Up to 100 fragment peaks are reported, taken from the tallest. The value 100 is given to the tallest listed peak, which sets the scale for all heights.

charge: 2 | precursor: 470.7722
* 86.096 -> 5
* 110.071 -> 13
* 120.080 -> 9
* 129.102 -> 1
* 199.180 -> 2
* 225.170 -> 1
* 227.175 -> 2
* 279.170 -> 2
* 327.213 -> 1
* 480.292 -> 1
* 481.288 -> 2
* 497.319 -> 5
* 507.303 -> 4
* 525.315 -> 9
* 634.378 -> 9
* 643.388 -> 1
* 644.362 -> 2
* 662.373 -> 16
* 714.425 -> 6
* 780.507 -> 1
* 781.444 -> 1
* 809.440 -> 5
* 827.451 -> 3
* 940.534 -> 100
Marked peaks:
279.170: y2 +FL
327.213: b3 +RLG
525.315: b5 +PT
662.373: b6 +H
809.440: b7 +F
507.303: b5-H2O
644.362: b6-H2O
497.319: a5
634.378: a6
781.444: a7
940.534: parent
86.096: immonium L/I
110.071: immonium H
120.080: immonium F
Ranked matches:
  RLGPTHFL (confidence 98%)
Modifications: none
Molecular formula: C44H69N13O10
Mass error: +0.9 ppm
Species: Homo sapiens
Order not fixed by the main ion series: R1-G3, P4-T5

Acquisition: organism=Homo sapiens. The sample: run type: fraction series; strain: SK-N-MC expressing HLA-A*02:01; material: cells; health: Ewing sarcoma; treatment: untreated; extract: HLA class I peptides (bb7.2 immunoprecipitation); fraction: 2. Peptides analyzed as is, no protease digest. Recorded on Orbitrap Fusion.